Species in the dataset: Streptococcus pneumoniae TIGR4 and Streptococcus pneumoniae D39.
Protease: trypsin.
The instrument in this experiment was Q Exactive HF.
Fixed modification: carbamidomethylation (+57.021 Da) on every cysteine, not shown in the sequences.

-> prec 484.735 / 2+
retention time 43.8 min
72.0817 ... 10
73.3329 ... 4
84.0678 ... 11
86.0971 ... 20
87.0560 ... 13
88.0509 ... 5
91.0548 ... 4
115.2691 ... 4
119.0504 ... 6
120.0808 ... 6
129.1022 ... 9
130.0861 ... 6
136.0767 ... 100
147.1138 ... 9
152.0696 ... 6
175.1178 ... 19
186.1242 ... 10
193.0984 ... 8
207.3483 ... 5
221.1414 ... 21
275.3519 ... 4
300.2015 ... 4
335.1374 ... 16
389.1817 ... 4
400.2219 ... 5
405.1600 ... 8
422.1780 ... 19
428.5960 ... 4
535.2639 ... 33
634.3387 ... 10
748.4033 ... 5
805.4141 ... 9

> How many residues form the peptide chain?
8 residues in total.

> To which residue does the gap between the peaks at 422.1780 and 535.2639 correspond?
The match is leucine or isoleucine (L/I): gap 113.0859, residue mass 113.0841.

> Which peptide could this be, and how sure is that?
YGNVLCSR
Conf.: almost certain

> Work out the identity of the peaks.
175.1178 = y1; 422.1780 = y3; 535.2639 = y4; 634.3387 = y5; 805.4141 = y7; 335.1374 = b3; 405.1600 = y3-NH3; 193.0984 = a2; 72.0817 = Imm-V; 86.0971 = Imm-L/I; 87.0560 = Imm-N; 136.0767 = Imm-Y